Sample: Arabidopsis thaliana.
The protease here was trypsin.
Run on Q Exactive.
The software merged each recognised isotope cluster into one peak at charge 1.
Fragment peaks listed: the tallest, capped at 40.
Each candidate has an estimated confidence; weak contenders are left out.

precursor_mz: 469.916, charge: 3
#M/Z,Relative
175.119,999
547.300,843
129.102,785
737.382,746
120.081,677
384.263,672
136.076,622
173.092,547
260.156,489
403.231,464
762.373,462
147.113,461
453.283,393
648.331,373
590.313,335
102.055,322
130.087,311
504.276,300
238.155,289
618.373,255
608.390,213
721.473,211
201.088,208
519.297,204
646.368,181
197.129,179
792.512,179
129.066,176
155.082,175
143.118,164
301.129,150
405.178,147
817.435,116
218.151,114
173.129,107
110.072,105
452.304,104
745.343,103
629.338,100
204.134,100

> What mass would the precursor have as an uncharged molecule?
1406.726 Da, the result of (m/z minus 1.00728) times 3.

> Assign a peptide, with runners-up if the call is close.
1. IRNYVNGSTVER (confidence 99%)

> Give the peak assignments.
102.055 is imm. E; 136.076 is imm. Y; 175.119 is y1+; 403.231 is y3+; 504.276 is y4+; 547.300 is b4+; 618.373 is a5+; 629.338 is b5-NH3+; 646.368 is b5+; 648.331 is y6+; 745.343 is y7-NH3+; 762.373 is y7+; 817.435 is b7+

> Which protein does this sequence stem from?
Elongation factor P (EF-P) family protein (At3g08740, A0A654F590), residues 92 to 103 (shared; other genes: 3).

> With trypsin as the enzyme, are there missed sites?
Cleavage did not occur after R2; the total is 1.

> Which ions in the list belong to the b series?
b4, b5 and b7.